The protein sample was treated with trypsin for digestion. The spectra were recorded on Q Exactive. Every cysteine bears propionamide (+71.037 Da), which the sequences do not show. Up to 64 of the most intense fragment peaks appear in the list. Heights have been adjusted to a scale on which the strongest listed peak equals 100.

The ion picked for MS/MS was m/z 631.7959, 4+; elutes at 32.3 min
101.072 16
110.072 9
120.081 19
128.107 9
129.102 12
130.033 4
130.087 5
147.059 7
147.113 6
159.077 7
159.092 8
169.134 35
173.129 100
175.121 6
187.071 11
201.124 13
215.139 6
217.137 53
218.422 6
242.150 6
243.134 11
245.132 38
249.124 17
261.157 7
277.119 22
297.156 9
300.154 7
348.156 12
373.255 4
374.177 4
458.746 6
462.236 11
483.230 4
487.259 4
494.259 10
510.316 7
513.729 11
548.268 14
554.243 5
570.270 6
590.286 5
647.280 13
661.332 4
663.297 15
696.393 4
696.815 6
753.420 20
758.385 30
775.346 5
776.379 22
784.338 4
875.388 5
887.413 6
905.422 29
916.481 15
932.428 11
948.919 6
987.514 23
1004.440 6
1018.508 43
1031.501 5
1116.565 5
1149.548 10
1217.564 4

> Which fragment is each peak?
147.113 = y_1, 462.236 = y_3, 661.332 = y_5, 758.385 = y_6, 932.428 = y_7, 1031.501 = y_8, 1217.564 = y_10, 875.388 = y_14^2+, 948.919 = y_15^2+, 775.346 = y_19^3+, 201.124 = b_2, 129.102 = y_1-18, 130.087 = y_1-17, 1004.440 = y_16-17^2+, 173.129 = a_2, 297.156 = internal PAQ, 300.154 = internal DAL, 101.072 = immonium Q, 110.072 = immonium H, 120.081 = immonium F, 159.092 = immonium W

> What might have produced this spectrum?
1. TVDALQFHEEHGEVCPAQWEK (99%)
Looks chimeric with: FEAYGWHVVR/2 at m/z 632.32, with 175.121 = y_1, 277.119 = b_2, 348.156 = b_3, 373.255 = y_3, 510.316 = y_4, 696.393 = y_5, 753.420 = y_6, 916.481 = y_7, 987.514 = y_8, 1116.565 = y_9